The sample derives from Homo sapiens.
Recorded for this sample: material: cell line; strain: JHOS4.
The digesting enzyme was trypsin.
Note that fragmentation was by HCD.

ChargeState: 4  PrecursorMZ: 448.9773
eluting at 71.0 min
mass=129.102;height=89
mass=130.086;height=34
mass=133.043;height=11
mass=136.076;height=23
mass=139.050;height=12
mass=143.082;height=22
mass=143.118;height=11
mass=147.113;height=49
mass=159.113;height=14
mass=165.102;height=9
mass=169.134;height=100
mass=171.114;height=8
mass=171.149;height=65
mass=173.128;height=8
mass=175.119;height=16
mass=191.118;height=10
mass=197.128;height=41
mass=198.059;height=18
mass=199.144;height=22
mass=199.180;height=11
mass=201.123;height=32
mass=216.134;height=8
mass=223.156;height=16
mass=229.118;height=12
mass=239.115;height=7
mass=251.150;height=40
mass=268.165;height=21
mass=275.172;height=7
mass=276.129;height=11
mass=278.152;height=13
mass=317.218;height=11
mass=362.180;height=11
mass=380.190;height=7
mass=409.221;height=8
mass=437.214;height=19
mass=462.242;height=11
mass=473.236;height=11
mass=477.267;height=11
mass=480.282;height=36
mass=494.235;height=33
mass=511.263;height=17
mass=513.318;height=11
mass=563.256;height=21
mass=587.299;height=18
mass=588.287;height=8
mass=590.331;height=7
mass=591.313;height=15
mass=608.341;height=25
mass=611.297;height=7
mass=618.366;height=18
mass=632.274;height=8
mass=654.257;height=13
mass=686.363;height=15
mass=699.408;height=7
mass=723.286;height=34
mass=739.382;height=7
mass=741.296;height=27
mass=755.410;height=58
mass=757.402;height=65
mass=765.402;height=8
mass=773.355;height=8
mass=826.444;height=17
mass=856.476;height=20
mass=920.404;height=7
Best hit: HLEGGC(+57.02)SVPVAVHTAMK 99%
Formula: C76H125N23O23S2 | Calculated mass: 1791.8760 Da | Precursor mass error: +2.3 ppm | Observed mass: 1791.880 Da
Peak annotations: {"129.102": "y1-H2O", "130.086": "y1-NH3", "133.043": "imm(C(cam))", "147.113": "y1", "223.156": "a2", "251.150": "b2", "268.165": "PVA internal", "278.152": "y2", "362.180": "b3-H2O", "380.190": "b3", "409.221": "a4", "437.214": "b4", "477.267": "y9++", "494.235": "b5", "587.299": "y5", "654.257": "b6", "686.363": "y6", "723.286": "b7-H2O", "739.382": "y7-H2O", "741.296": "b7", "757.402": "y7", "856.476": "y8"}
Likely co-fragmented peptide: AAFQYGIK (2+, m/z 449.25): b2 143.082, y3 317.218, y4 480.282, y5 608.341, y6 755.410, y7 826.444